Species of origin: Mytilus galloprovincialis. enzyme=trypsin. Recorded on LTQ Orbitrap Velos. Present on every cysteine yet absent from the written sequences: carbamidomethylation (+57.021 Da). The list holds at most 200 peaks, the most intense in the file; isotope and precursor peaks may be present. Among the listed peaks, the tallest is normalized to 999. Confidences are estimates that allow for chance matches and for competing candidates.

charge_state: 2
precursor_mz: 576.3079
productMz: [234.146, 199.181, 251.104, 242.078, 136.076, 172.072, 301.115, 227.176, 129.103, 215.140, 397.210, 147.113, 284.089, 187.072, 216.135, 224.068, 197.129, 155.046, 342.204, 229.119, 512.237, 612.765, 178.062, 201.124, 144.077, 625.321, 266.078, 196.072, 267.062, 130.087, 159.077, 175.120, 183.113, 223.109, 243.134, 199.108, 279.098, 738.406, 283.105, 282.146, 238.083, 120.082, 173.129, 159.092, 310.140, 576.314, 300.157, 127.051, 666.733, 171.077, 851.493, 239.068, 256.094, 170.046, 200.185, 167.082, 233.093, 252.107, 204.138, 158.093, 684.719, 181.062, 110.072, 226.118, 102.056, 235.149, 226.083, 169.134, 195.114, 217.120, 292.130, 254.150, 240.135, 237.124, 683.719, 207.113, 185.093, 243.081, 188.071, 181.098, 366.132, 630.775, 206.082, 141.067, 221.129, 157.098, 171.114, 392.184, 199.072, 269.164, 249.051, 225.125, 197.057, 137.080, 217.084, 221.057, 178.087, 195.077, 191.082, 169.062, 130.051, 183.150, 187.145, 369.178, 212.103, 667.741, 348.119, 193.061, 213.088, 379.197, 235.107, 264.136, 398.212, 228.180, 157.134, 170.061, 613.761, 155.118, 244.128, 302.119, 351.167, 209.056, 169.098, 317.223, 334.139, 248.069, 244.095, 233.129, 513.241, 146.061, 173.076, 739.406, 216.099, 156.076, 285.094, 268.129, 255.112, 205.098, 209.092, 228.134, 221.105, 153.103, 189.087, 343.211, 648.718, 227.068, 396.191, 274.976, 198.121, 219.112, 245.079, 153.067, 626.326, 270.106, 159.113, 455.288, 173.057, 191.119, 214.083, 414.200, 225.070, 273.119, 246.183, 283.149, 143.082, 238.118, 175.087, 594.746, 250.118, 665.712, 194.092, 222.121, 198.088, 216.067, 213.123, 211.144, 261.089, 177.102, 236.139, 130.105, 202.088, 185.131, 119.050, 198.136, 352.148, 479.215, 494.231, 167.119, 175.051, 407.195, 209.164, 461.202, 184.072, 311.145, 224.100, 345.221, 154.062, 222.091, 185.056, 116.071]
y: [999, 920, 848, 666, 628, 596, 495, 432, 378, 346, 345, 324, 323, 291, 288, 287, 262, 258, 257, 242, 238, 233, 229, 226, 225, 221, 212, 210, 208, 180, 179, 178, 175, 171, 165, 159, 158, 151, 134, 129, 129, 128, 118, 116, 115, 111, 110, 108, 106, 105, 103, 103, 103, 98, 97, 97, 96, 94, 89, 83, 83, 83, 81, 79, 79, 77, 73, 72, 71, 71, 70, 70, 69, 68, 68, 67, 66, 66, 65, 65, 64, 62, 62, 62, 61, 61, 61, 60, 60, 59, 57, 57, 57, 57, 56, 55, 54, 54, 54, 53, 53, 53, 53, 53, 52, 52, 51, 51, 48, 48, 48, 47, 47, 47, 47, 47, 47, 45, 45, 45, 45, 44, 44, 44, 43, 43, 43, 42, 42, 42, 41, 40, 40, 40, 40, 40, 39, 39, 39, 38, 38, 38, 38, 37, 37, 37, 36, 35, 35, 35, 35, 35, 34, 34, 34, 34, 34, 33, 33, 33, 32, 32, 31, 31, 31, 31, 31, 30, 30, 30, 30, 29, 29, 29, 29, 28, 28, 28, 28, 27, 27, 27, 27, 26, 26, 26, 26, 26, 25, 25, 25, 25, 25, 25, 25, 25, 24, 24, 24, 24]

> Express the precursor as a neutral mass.
A neutral mass of 1150.601 Da follows from (m/z − 1.00728) × 2.

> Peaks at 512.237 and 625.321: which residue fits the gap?
The peaks are 113.084 apart, matching leucine or isoleucine (L/I) with residue mass 113.084.

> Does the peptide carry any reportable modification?
Modifications to report: none.

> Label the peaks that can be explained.
147.11 (y1), 234.15 (y2), 397.21 (y3), 512.24 (y4), 625.32 (y5), 738.41 (y6), 851.49 (y7), 172.07 (b2), 301.12 (b3), 414.20 (b4), 129.10 (y1-H2O), 130.09 (y1-NH3), 216.14 (y2-H2O), 217.12 (y2-NH3), 379.20 (y3-H2O), 494.23 (y4-H2O), 154.06 (b2-H2O), 155.05 (b2-NH3), 283.11 (b3-H2O), 284.09 (b3-NH3), 396.19 (b4-H2O), 144.08 (a2), 273.12 (a3), 282.15 (int(GEL-H2O)), 300.16 (int(GEL)), 342.20 (int(LLD)), 348.12 (int(DYS-H2O)), 366.13 (int(DYS)), 392.18 (int(LDY)), 455.29 (int(LLLD)), 479.22 (int(LDYS)), 102.06 (Imm-E), 136.08 (Imm-Y), 130.11 (y1-H2O 13C), 137.08 (Imm-Y 13C), 173.08 (b2 13C), 235.15 (y2 13C), 283.15 (int(GEL-H2O) 13C), 285.09 (b3-NH3 13C), 302.12 (b3 13C), 343.21 (int(LLD) 13C), 398.21 (y3 13C), 513.24 (y4 13C), 626.33 (y5 13C), 739.41 (y6 13C)

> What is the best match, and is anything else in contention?
NGELLLDYSK
Match confidence: confident, 99%
Alternatives: none

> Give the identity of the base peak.
The signal at m/z 234.146 is annotated y2: the last 2 residues (SK), charge 1+.

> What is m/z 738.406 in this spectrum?
The ion at m/z 738.406 is y6, corresponding to the last 6 residues (LLDYSK), charge 1+.

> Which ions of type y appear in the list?
y1, y2, y3, y4, y5, y6 and y7.

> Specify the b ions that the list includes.
b2, b3 and b4.